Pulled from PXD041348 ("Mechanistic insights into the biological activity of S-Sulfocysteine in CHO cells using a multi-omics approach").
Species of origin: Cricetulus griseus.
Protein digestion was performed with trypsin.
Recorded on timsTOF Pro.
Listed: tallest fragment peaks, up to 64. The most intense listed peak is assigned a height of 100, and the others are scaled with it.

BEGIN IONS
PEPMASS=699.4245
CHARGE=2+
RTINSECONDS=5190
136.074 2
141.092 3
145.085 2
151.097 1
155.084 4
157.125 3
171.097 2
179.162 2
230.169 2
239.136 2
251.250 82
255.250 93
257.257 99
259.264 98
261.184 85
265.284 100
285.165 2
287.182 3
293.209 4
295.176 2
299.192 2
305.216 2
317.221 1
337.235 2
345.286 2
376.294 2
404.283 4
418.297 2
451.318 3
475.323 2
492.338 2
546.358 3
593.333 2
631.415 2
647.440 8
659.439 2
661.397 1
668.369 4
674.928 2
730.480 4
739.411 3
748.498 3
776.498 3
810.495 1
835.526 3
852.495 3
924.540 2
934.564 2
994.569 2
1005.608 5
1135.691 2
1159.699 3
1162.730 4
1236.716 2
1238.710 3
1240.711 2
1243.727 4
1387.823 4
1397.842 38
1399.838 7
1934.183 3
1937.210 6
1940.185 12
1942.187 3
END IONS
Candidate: [+304.2071]-VAALAGC[+57.0215]K[+304.2071] [probable, 90%]
PTMs: a TMTpro tag on the N-terminus, carbamidomethylation on C7 and a TMTpro tag on K8
Chemical formula: C49[13C]14H110N12[15N]4O16S
Theoretical neutral mass: 1396.8358 Da
Mass error: -0.9 ppm
Intensity explained: 9%
Backbone bonds with an ion: 6 of 7
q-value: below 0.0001
Measured neutral mass: 1396.834 Da
Order not shown by the fragments: G6-C7
Peak assignments: cleaved tag = 305.22 | b1 = 404.28 | y1 = 451.32 | b2 = 475.32 | b3 = 546.36 | b4 = 659.44 | y3 = 668.37 | b5 = 730.48 | y4 = 739.41 | y5 = 852.50 | y7 = 994.57 | p = 1397.84